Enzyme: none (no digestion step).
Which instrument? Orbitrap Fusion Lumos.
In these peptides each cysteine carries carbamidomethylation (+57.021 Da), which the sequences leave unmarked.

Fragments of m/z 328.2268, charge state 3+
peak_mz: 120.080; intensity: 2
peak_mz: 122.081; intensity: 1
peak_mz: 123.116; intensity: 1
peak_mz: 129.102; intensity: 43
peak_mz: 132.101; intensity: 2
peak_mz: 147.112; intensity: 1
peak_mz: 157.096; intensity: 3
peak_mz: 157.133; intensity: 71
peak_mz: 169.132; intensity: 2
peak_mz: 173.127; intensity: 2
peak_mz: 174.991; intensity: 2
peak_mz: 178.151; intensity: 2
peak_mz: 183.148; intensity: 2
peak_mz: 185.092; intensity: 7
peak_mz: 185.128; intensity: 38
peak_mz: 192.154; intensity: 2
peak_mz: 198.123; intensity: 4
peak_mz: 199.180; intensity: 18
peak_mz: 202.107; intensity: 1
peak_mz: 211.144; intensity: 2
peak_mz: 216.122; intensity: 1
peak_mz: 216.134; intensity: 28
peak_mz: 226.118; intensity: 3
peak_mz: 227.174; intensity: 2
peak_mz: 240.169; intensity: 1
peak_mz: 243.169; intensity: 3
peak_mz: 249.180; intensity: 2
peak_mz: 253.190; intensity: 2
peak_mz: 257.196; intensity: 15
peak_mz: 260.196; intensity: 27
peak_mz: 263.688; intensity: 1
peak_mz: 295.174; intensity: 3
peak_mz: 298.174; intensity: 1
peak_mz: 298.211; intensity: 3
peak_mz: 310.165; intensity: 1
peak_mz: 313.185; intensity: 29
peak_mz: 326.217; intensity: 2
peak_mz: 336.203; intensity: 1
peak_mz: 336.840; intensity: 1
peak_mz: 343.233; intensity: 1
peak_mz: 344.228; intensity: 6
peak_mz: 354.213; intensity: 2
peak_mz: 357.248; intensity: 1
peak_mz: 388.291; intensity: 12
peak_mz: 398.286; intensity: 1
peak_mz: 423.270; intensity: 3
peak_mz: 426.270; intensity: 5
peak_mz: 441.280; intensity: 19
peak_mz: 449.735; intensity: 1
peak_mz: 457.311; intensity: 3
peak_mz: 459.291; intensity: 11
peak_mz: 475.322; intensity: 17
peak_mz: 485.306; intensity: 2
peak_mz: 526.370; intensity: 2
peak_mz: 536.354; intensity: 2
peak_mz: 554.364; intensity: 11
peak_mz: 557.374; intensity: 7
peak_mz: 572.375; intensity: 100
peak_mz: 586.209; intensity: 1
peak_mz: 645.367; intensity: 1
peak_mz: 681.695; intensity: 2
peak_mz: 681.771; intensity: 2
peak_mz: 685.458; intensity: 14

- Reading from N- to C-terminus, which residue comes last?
  L/I = leucine or isoleucine.

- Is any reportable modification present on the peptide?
  No, nothing to report.

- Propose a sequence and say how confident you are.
  IAIIPSKKL [0.99]

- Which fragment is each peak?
  y1: 132.10
y2: 260.20
y3: 388.29
y4: 475.32
y5: 572.38
y6: 685.46
y6++: 343.23
b2: 185.13
b3: 298.21
y2-NH3: 243.17
y4-H2O: 457.31
y5-H2O: 554.36
a2: 157.13
int. PS-CO: 157.10
int. IP-CO: 183.15
int. PS: 185.09
int. SK-H2O: 198.12
int. II-CO: 199.18
int. IP: 211.14
int. SK: 216.13
int. II: 227.17
int. KK: 257.20
int. PSK-H2O: 295.17
int. IPS: 298.17
int. PSK: 313.19
int. SKK-H2O: 326.22
int. SKK: 344.23
int. IPSK: 426.27
int. PSKK: 441.28

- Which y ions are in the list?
  y1, y2, y3, y4, y5 and y6.